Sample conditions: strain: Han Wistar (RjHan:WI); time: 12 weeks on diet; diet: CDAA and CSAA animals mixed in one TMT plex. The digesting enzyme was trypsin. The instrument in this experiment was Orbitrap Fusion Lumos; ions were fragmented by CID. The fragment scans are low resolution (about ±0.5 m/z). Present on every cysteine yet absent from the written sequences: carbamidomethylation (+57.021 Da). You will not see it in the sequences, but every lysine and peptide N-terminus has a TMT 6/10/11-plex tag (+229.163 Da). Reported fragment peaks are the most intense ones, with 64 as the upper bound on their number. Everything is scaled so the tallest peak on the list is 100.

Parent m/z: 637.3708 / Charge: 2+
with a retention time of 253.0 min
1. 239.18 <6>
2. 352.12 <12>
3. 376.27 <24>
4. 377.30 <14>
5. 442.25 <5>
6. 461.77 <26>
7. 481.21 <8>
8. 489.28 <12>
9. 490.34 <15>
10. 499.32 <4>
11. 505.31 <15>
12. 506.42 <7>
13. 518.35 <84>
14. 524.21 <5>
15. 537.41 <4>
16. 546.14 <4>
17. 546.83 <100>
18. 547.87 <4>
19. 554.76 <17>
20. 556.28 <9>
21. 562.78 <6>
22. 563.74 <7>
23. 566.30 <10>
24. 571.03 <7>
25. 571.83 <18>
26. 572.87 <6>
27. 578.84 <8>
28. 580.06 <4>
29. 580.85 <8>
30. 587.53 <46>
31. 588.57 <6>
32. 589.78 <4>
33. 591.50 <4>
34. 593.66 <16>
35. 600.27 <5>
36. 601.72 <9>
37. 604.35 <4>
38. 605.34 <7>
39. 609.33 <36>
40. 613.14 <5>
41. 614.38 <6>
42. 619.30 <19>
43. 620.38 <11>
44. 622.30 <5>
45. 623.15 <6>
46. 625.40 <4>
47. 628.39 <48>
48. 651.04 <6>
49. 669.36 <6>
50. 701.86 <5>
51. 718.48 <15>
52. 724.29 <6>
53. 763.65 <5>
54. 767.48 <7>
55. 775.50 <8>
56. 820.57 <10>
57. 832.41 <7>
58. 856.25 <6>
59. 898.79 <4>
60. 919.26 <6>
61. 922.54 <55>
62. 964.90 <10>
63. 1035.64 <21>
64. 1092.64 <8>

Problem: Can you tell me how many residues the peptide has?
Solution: Number of residues: 9.

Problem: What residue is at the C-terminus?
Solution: Y, that is, tyrosine.

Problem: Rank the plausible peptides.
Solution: LVYIGFLGY, probability 99%

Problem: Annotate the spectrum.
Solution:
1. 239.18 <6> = y2
2. 352.12 <12> = y3
3. 376.27 <24> = unknown
4. 377.30 <14> = unknown
5. 442.25 <5> = b2
6. 461.77 <26> = unknown
7. 481.21 <8> = y4-18
8. 489.28 <12> = unknown
9. 490.34 <15> = unknown
10. 499.32 <4> = y4
11. 505.31 <15> = unknown
12. 506.42 <7> = unknown
13. 518.35 <84> = unknown
14. 524.21 <5> = unknown
15. 537.41 <4> = unknown
16. 546.14 <4> = unknown
17. 546.83 <100> = unknown
18. 547.87 <4> = unknown
19. 554.76 <17> = unknown
20. 556.28 <9> = y5
21. 562.78 <6> = unknown
22. 563.74 <7> = unknown
23. 566.30 <10> = unknown
24. 571.03 <7> = unknown
25. 571.83 <18> = unknown
26. 572.87 <6> = unknown
27. 578.84 <8> = unknown
28. 580.06 <4> = unknown
29. 580.85 <8> = unknown
30. 587.53 <46> = unknown
31. 588.57 <6> = unknown
32. 589.78 <4> = unknown
33. 591.50 <4> = unknown
34. 593.66 <16> = unknown
35. 600.27 <5> = unknown
36. 601.72 <9> = unknown
37. 604.35 <4> = unknown
38. 605.34 <7> = b3
39. 609.33 <36> = unknown
40. 613.14 <5> = unknown
41. 614.38 <6> = unknown
42. 619.30 <19> = unknown
43. 620.38 <11> = unknown
44. 622.30 <5> = unknown
45. 623.15 <6> = unknown
46. 625.40 <4> = unknown
47. 628.39 <48> = parent-18(2+)
48. 651.04 <6> = unknown
49. 669.36 <6> = y6
50. 701.86 <5> = unknown
51. 718.48 <15> = b4
52. 724.29 <6> = unknown
53. 763.65 <5> = unknown
54. 767.48 <7> = unknown
55. 775.50 <8> = b5
56. 820.57 <10> = unknown
57. 832.41 <7> = y7
58. 856.25 <6> = unknown
59. 898.79 <4> = unknown
60. 919.26 <6> = unknown
61. 922.54 <55> = b6
62. 964.90 <10> = unknown
63. 1035.64 <21> = b7
64. 1092.64 <8> = b8

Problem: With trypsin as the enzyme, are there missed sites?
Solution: No missed cleavages.

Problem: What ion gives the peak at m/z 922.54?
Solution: Ion b6 is the peak at m/z 922.54: the first 6 residues (LVYIGF), charge 1+.

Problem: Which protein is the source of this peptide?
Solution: NADH dehydrogenase [ubiquinone] 1 subunit C2 (Ndufc2, A6I691), residues 31 to 39.

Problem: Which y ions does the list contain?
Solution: y2, y3, y4, y5, y6 and y7.